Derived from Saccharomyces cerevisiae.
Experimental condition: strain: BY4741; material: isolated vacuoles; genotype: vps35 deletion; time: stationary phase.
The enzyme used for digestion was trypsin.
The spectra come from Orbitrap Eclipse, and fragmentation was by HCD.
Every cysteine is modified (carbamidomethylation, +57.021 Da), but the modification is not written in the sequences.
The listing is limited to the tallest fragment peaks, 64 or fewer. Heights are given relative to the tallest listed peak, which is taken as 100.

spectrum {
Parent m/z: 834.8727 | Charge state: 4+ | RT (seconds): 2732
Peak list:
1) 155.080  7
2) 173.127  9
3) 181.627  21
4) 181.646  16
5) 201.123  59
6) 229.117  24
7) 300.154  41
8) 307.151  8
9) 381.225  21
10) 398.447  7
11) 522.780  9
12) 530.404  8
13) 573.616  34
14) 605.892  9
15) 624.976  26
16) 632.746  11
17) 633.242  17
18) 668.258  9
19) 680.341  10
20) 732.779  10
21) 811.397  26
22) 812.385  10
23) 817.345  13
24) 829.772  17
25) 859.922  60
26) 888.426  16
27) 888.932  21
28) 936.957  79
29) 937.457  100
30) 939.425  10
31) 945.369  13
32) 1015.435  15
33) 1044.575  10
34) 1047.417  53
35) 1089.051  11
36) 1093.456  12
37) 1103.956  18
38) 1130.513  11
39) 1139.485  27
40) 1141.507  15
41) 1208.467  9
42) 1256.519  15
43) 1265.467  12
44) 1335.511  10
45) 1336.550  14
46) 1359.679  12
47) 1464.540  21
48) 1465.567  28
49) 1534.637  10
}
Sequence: CCNHPYLFDGAEPGPPYTTDEHLVYNAAK
Confidence in the match: high
Could also be: none in contention
Modified residues: only the fixed ones
Formula: C148H210N38O47S2
Precursor mass error: -1.0 ppm
Matched intensity: 51%
Bond coverage: 9 of 28
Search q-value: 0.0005
Organism: Saccharomyces cerevisiae
Precursor neutral mass: 3335.462 Da
Order not shown by the fragments: C1-L7, F8-G10, P16-D20, E21-L23, V24-K29
Fragment assignments:
y2-NH3 201.123
y9^2+ 522.780
y15^3+ 573.616
y17^3+ 624.976
b10^2+ 632.746
b11^2+ 668.258
b12^2+ 732.779
y14^2+ 811.397
y15^2+ 859.922
y16^2+ 888.426
y16^2+ isotope 888.932
y17^2+ 936.957
y17^2+ isotope 937.457
b7 945.369
b11 1335.511
b23^2+ 1336.550
b12 1464.540